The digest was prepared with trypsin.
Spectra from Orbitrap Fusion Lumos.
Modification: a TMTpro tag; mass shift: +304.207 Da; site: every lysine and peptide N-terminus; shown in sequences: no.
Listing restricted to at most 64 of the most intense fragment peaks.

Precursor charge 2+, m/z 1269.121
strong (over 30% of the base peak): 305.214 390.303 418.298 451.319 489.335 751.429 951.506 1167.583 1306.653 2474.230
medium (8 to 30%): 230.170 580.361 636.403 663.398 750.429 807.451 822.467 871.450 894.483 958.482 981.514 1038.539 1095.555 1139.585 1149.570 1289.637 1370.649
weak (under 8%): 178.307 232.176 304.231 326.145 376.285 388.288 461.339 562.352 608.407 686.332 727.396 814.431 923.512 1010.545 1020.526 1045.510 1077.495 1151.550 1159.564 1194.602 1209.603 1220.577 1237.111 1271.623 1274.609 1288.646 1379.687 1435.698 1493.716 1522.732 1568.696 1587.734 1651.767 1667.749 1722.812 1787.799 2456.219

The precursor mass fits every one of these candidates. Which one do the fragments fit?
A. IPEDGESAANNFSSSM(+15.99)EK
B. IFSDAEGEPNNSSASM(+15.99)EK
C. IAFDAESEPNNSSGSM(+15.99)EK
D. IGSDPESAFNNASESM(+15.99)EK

C fits best.

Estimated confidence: 99%
Fragment matches:
b1: 418.30
b4: 751.43
b2: 489.34
y10-CH4SO: 1306.65
intact tag: 305.21
y1: 451.32
a1: 390.30
b8: 1167.58
b6: 951.51
b3: 636.40
b7: 1038.54
b5: 822.47
b8-H2O: 1149.57
y5-CH4SO: 807.45
y6-CH4SO: 894.48
y2: 580.36
y10: 1370.65
y4-CH4SO: 750.43
y7-CH4SO: 981.51
y3-CH4SO: 663.40
y8-CH4SO: 1095.56
y6: 958.48
a8: 1139.59
y5: 871.45
a6: 923.51
y7: 1045.51
y12-CH4SO: 1522.73
b7-H2O: 1020.53
a3: 608.41
a7: 1010.55
y3: 727.40
p-CH4SO²⁺: 1237.11
y9-CH4SO: 1209.60
y4: 814.43
y14-CH4SO: 1722.81
y8: 1159.56
y13-CH4SO: 1651.77
a2: 461.34
int PNN: 326.15
y11-CH4SO: 1435.70
y2-H2O: 562.35